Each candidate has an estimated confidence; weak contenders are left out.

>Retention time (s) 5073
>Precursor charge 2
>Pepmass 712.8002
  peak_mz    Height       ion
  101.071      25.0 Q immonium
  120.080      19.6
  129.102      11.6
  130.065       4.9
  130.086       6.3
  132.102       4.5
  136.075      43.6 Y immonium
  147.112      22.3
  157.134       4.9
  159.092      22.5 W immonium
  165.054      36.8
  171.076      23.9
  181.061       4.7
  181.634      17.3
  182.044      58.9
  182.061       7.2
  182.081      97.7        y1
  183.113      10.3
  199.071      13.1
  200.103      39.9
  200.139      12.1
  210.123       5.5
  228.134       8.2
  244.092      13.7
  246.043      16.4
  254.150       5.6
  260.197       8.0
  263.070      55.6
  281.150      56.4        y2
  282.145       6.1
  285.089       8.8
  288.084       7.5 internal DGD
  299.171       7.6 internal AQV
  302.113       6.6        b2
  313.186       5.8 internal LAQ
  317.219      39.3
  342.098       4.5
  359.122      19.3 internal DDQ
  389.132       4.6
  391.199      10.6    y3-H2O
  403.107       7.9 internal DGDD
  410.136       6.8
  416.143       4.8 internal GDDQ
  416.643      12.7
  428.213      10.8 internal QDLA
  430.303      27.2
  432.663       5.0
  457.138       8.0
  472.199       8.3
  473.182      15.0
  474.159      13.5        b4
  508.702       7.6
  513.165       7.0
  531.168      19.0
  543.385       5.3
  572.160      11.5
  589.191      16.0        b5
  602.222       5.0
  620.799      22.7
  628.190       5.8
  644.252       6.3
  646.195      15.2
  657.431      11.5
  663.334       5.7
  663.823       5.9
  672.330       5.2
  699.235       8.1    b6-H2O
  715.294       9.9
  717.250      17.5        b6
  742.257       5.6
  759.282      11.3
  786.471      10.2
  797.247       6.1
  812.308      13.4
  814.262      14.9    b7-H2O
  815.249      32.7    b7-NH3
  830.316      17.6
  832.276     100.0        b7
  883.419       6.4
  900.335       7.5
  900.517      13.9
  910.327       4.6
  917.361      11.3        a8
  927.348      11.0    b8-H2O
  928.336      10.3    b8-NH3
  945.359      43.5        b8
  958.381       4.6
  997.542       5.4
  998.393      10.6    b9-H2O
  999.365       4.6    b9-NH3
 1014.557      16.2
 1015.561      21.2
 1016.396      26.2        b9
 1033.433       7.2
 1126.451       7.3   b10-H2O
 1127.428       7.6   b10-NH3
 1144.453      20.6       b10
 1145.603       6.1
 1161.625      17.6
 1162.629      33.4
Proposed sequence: WDGDDQDLAQVY
Probability correct: 99%
Formula: C62H85N15O24; Precursor error: -2.3 ppm; Explained intensity: 43%; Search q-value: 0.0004; Cleavage: one end was not made by the enzyme; Stretches of unproven order: W1-D2, G3-D4

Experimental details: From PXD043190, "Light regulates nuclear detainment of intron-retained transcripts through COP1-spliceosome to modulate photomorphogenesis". In terms of species, the sample is from Arabidopsis thaliana. Experimental condition: genotype: DCS2 overexpression (YFP tag); treatment: immunoprecipitation bait DCS2 (YFP tag). Protease: trypsin. How were the spectra acquired? On Orbitrap Fusion, using HCD.